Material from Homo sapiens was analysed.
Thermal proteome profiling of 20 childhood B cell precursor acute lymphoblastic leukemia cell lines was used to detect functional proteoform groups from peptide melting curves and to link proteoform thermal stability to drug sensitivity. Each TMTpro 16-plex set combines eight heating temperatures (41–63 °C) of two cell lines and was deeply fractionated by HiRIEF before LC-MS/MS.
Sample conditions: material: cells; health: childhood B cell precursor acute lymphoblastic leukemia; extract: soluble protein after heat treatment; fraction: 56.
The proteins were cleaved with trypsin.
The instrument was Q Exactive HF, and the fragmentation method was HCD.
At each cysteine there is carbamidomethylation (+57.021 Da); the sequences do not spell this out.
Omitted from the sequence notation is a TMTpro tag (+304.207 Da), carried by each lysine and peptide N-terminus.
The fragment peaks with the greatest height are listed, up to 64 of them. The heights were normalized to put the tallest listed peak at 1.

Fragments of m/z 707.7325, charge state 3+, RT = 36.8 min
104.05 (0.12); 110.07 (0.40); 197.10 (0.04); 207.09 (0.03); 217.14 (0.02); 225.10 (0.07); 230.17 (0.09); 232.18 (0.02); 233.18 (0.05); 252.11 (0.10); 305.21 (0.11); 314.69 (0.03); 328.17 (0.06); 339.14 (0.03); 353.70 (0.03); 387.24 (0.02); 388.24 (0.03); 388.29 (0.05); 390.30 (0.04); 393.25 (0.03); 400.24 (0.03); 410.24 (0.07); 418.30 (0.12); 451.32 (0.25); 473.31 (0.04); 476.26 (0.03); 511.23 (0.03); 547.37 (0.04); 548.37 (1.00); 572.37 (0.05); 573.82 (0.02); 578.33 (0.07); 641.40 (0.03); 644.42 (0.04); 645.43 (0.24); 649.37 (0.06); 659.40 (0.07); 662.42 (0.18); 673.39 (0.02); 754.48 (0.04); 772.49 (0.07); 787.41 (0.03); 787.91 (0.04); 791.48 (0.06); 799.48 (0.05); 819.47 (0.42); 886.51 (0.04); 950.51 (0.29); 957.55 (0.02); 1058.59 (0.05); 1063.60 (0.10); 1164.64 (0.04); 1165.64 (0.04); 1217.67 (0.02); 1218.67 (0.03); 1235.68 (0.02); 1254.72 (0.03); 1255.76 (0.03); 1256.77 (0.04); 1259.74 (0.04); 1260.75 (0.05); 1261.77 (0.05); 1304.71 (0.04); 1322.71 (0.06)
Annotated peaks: 451.32 y1, 548.37 y2, 662.42 y3, 799.48 y4, 400.24 y4^2, 886.51 y5, 957.55 y6, 1058.59 y7, 418.30 b1, 578.33 b2, 649.37 b3, 819.47 b5, 950.51 b6, 1063.60 b7, 1164.64 b8, 1235.68 b9, 1322.71 b10, 787.41 b12^2, 1217.67 b9-H2O, 1304.71 b10-H2O, 390.30 a1, 791.48 a5, 197.10 SH-CO internal, 207.09 SH-H2O internal, 225.10 SH internal, 252.11 HN internal, 339.14 SHN internal, 104.05 imm M, 110.07 imm H, 305.21 intact tag, 787.91 b12^2+i, 1165.64 b8+i, 1218.67 b9-H2O+i
Top hit: LCAGIMITASHNPK [99%]
Molecular formula: C80[13C]14H159N21[15N]4O25S2; Calculated monoisotopic mass: 2120.1731 Da; Intensity explained: 73%; Backbone bonds with an ion: 12 of 13; Protein's organism: Homo sapiens